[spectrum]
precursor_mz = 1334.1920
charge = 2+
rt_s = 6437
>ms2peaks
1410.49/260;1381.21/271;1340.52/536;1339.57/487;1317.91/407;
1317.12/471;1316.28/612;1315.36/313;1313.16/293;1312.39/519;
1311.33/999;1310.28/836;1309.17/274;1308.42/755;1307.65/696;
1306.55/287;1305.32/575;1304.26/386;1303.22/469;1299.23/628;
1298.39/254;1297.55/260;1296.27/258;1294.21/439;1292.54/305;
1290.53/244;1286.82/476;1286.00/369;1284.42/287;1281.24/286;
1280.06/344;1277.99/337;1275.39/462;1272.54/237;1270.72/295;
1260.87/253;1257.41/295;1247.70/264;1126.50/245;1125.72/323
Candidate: no reliable match
Observed mass: 2666.369 Da

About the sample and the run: Proteolysis was carried out with trypsin. Peptides were fragmented with CID. Low-resolution MS/MS; allow 0.5 m/z on fragment masses.